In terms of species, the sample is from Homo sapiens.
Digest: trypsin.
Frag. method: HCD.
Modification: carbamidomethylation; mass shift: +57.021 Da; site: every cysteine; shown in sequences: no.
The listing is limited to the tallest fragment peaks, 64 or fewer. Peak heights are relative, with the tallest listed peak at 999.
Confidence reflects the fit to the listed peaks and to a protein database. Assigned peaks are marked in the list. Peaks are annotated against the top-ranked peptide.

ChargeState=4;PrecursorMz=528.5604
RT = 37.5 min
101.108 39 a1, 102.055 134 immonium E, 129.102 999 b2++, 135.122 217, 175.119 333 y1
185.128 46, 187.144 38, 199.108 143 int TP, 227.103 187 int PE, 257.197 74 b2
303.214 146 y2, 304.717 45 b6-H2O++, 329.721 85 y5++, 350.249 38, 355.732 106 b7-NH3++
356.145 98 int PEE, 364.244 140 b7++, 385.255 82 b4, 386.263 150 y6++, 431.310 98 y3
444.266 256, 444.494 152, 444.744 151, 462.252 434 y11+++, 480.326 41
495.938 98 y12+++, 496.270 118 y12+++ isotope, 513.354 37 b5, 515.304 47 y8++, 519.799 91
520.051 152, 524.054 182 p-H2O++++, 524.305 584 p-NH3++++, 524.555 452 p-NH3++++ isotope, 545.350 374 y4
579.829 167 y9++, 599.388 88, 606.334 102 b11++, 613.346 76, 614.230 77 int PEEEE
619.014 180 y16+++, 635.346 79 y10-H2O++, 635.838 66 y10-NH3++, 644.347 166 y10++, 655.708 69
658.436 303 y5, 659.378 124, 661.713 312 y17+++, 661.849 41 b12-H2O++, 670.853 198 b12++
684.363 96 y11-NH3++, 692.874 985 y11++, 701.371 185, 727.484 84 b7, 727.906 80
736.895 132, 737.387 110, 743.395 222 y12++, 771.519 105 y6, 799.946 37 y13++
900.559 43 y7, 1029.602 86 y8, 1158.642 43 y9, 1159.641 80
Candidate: KKGAKLTPEEEEILNKKR, probability 0.99
Modifications: none
Elemental formula: C92H163N27O29
Theoretical neutral mass: 2110.2110 Da
Mass error: +0.7 ppm
Share of listed intensity explained: 80%
Backbone bonds with an ion: 16 of 17
Protein: Small ribosomal subunit protein eS8 (RPS8, P62241)
Position in protein: 124-141
Taxon: Homo sapiens
Measured neutral mass: 2110.212 Da